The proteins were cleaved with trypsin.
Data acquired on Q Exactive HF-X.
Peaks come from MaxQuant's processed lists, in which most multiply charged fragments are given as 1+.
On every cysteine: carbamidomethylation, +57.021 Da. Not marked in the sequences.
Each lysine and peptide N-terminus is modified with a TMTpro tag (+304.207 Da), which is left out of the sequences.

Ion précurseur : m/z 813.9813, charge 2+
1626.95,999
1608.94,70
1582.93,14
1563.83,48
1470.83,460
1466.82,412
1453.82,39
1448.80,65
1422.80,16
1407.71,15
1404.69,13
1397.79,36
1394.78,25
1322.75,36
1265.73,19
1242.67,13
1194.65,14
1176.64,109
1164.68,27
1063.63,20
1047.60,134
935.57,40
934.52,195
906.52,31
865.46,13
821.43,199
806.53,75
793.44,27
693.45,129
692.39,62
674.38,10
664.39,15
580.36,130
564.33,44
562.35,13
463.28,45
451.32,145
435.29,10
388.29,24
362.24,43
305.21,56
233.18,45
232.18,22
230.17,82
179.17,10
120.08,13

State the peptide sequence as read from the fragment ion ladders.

The precursor is at m/z 813.9813, its charge is 2+, and its neutral mass is 1625.948 Da.

The y series is read from the C-terminus and starts from water plus a proton (19.018):
y1 451.32: +432.30 = K(+304.21)
y2 580.36: +129.04 = E
y3 693.45: +113.09 = L/I
y4 806.53: +113.08 = L/I
y5 935.57: +129.04 = E
y6 1063.63: +128.06 = Q
y7 1164.68: +101.05 = T
y8 1265.73: +101.05 = T
What remains between the final y ion and the whole peptide (MH+)? 361.23 = G with the terminal +304.21

b ladder as read from the N-terminus, with a proton (1.007) as the base:
b1 362.24: +361.23 = G with the terminal +304.21
b2 463.28: +101.04 = T
b3 564.33: +101.05 = T
b4 692.39: +128.06 = Q
b5 821.43: +129.04 = E
b6 934.52: +113.09 = L/I
b7 1047.60: +113.08 = L/I
b8 1176.64: +129.04 = E
How far from the last b ion to MH+ minus water? 432.30 = K(+304.21)

For the matched peptide, GTTQEIIEK, the calculated mass is 1625.949 Da. Note that the steps do not separate L from I.

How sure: very high
Annotation:
| m/z | ion |
|---|---|
| 451.32 | y1 |
| 580.36 | y2 |
| 693.45 | y3 |
| 806.53 | y4 |
| 935.57 | y5 |
| 1063.63 | y6 |
| 1164.68 | y7 |
| 1265.73 | y8 |
| 362.24 | b1 |
| 463.28 | b2 |
| 564.33 | b3 |
| 692.39 | b4 |
| 821.43 | b5 |
| 934.52 | b6 |
| 1047.60 | b7 |
| 1176.64 | b8 |
| 562.35 | y2-H2O |
| 674.38 | b4-H2O |
| 435.29 | a2 |
| 664.39 | a4 |
| 793.44 | a5 |
| 906.52 | a6 |
| 1626.95 | precursor |
| 305.21 | intact tag |